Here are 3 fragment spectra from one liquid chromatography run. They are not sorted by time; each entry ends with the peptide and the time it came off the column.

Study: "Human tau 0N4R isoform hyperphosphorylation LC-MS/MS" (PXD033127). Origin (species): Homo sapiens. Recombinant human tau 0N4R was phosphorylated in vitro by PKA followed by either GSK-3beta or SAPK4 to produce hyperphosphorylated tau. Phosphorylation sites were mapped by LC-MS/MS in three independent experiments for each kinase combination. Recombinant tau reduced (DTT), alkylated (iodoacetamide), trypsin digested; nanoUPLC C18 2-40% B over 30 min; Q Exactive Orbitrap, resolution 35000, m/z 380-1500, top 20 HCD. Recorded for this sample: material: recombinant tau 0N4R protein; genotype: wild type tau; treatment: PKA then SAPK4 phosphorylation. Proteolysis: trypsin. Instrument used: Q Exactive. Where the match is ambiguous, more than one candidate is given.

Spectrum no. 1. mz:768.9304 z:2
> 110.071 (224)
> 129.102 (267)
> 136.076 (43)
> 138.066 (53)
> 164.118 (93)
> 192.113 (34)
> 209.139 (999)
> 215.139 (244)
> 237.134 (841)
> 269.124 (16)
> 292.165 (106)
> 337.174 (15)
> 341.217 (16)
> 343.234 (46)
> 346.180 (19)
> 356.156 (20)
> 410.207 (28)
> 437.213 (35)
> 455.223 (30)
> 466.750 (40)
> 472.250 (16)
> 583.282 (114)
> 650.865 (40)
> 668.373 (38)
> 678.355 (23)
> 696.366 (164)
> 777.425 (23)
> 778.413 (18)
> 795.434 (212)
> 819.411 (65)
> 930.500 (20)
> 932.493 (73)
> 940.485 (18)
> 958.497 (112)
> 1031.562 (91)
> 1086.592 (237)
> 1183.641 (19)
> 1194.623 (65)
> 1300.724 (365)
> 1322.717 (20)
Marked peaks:
y(2)	215.139
y(3)	343.234
y(13)	1300.724
y(13)++	650.865
b(2)	237.134
b(8)++	346.180
b(9)	819.411
b(9)++	410.207
b(10)	932.493
b(10)++	466.750
b(11)	1031.562
b(12)	1194.623
b(13)	1322.717
b(8)-H2O++	337.174
a(2)	209.139
int. PGGG	269.124
int. YK	292.165
int. VQI	341.217
int. PGGGS	356.156
int. PGGGSV	455.223
immonium H	110.071
immonium Y	136.076
Assignment: HVPGGGSVQIVYKPV [secure]
Eluted at 31.8 min

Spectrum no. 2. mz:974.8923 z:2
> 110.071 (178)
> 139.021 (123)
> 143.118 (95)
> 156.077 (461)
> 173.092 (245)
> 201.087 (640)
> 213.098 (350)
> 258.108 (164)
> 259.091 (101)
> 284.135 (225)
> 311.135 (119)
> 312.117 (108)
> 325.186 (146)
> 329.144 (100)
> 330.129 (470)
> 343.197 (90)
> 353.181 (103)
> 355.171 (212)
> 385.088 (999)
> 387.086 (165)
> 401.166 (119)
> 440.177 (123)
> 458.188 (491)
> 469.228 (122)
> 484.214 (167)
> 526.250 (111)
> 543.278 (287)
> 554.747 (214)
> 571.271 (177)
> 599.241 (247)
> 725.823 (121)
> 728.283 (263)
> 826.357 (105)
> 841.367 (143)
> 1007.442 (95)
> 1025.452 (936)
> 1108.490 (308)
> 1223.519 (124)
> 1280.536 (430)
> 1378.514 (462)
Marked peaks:
y(1)	156.077
y(2)	213.098
y(3)	284.135
y(4)	355.171
y(5)	484.214
y(6)	599.241
y(7)	728.283
y(8)	841.367
y(10)	1025.452
y(13)	1378.514
b(2)	201.087
b(3)	330.129
b(4)	401.166
b(5)	458.188
b(6)	571.271
y(10)-H2O	1007.442
y(11)-H3PO4	1108.490
y(11)-H3PO4++	554.747
y(12)-H3PO4	1223.519
y(13)-H3PO4	1280.536
y(15)-H3PO4++	725.823
b(3)-H2O	312.117
b(5)-H2O	440.177
b(9)-H3PO4	826.357
a(2)	173.092
a(6)	543.278
int. EAG	258.108
int. EE	259.091
int. EAAG	329.144
immonium H	110.071
Assignment: AEEAGIGDT(+79.97)PSLEDEAAGH [secure]
Eluted at 35.0 min

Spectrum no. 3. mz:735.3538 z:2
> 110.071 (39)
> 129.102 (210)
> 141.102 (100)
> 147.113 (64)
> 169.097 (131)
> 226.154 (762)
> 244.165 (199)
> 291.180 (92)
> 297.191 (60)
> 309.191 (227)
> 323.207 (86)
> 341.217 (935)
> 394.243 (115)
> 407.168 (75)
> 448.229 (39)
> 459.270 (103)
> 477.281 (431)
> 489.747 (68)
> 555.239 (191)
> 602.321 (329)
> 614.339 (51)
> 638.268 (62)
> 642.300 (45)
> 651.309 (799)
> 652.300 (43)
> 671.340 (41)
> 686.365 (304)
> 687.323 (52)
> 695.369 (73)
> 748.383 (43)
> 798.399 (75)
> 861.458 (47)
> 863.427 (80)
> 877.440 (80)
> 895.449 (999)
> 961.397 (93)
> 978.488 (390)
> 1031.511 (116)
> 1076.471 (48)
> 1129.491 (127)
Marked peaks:
y(1)	147.113
y(2)	244.165
y(3)	341.217
y(8)	798.399
y(9)	895.449
y(9)++	448.229
y(10)	1076.471
y(12)++	651.309
b(2)	169.097
b(4)	394.243
b(11)	1129.491
y(1)-H2O	129.102
y(2)-H2O	226.154
y(3)-H2O	323.207
y(9)-H2O	877.440
y(10)-H3PO4	978.488
y(10)-H3PO4++	489.747
y(12)-H3PO4++	602.321
y(12)-H2O++	642.300
b(5)-H3PO4	477.281
b(11)-H3PO4	1031.511
a(2)	141.102
parent-H3PO4++	686.365
int. APK	297.191
int. PKT(+79.97)	407.168
int. PPSSGE	555.239
Assignment: PAPKT(+79.97)PPSSGEPPK [secure]
Eluted at 24.1 min